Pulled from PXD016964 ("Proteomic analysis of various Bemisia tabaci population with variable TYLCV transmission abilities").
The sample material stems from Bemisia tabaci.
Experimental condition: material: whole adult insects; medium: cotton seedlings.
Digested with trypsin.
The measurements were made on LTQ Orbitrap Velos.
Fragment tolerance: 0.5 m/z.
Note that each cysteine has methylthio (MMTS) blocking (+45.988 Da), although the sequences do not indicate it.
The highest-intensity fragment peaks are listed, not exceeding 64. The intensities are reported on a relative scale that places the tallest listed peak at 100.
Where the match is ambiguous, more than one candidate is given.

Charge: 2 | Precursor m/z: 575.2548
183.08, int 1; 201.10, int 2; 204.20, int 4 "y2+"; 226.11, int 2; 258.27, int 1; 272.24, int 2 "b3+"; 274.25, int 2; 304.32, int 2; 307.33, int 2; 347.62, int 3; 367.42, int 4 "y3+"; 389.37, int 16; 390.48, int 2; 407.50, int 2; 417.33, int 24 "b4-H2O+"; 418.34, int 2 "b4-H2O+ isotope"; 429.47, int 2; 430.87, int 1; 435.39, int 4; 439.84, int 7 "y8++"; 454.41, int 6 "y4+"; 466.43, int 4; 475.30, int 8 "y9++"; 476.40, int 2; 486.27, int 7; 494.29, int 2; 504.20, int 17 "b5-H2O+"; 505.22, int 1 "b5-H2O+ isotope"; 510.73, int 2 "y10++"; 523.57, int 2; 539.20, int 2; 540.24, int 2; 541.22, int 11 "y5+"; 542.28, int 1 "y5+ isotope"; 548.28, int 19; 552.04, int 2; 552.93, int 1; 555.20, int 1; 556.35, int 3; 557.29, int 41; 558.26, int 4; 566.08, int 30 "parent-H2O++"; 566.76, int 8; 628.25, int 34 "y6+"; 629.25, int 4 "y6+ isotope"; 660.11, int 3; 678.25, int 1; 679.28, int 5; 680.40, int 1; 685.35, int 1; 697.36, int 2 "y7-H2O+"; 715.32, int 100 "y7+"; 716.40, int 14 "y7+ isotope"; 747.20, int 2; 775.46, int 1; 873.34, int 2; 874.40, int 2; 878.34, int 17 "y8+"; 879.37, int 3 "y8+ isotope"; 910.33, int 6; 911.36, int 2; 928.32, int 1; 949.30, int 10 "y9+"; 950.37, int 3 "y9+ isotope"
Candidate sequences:
1. EAAYSSSSYGK, 0.99
PTMs: none
Molecular formula: C49H72N12O20
Theoretical neutral mass: 1148.4986 Da
Mass error: -3.1 ppm
Explained intensity: 65%
Bonds covered: 9 of 10
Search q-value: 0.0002
Protein: Cuticular protein (BEMITA_LOCUS4202, A0A9P0C8N0)
Measured neutral mass: 1148.495 Da